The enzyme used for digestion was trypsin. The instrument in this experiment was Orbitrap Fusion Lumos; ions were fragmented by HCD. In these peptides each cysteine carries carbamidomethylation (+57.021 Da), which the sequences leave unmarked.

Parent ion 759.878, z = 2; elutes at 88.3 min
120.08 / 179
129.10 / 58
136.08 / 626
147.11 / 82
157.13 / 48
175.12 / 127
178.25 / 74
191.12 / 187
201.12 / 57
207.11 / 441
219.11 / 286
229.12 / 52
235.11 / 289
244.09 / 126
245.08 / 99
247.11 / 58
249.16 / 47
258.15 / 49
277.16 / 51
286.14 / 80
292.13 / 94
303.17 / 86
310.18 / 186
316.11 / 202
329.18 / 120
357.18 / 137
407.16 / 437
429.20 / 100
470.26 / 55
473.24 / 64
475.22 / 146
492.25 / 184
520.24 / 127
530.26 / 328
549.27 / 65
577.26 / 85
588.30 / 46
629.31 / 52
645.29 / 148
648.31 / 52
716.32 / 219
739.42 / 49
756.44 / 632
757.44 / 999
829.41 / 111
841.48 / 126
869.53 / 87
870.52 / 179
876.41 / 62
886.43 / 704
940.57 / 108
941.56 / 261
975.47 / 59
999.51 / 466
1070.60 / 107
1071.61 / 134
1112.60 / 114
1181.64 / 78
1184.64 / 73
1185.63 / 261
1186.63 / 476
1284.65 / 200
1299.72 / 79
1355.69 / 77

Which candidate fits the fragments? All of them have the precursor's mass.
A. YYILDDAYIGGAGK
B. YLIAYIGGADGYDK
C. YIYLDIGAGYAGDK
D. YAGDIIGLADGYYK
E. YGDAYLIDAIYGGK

Choose D, YAGDIIGLADGYYK.

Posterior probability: 99%
Explained peaks:
- y1-H2O, 129.10
- Imm-Y, 136.08
- y1, 147.11
- DI-CO internal, 201.12
- a2, 207.11
- DI internal, 229.12
- b2, 235.11
- AGD internal, 244.09
- GDI internal, 286.14
- b3, 292.13
- y2, 310.18
- AGDI internal, 357.18
- b4, 407.16
- y3, 473.24
- a5, 492.25
- b5, 520.24
- y4, 530.26
- y5, 645.29
- y6, 716.32
- y7, 829.41
- y8, 886.43
- y9, 999.51
- y10, 1112.60
- y12, 1284.65
- y13, 1355.69